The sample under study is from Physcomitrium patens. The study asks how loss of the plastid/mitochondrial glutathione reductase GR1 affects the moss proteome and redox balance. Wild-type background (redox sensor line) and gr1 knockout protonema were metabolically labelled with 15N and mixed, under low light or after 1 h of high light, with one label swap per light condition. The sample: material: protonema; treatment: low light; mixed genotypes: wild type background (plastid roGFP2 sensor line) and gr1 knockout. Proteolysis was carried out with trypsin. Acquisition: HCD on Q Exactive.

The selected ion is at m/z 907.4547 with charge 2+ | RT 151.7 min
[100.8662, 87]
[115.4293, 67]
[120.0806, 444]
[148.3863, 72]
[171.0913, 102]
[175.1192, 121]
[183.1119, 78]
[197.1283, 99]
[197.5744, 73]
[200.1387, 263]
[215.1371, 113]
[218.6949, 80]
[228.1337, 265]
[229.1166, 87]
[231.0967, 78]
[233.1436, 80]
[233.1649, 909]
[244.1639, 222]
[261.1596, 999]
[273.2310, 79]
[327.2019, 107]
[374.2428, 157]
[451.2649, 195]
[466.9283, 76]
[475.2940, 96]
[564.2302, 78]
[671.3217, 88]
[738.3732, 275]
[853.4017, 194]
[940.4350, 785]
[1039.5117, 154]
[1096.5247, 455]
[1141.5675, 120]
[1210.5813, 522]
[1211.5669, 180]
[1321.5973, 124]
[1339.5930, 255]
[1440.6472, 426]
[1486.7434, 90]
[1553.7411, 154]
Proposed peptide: FIITENGVSDATDYIR (99%)
Modified residues: none; Elemental formula: C80H124N20O28; Theoretical neutral mass: 1812.8894 Da; Precursor error: +3.0 ppm; Intensity explained: 74%; Backbone bonds with an ion: 11 of 15; Precursor neutral mass: 1812.895 Da; Residues whose order the peaks leave open: F1-I2, A11-D13, Y14-I15
Peaks accounted for: {"y1": 175.1192, "y3": 451.2649, "y6": 738.3732, "y7": 853.4017, "y8": 940.4350, "y9": 1039.5117, "y10": 1096.5247, "y11": 1210.5813, "y12": 1339.5930, "y13": 1440.6472, "y14": 1553.7411, "b2": 261.1596, "b3": 374.2428, "b4": 475.2940, "y12-H2O": 1321.5973, "a2": 233.1649, "internal-IT-H2O": 197.1283, "internal-IT": 215.1371, "internal-TE": 231.0967, "imm F": 120.0806}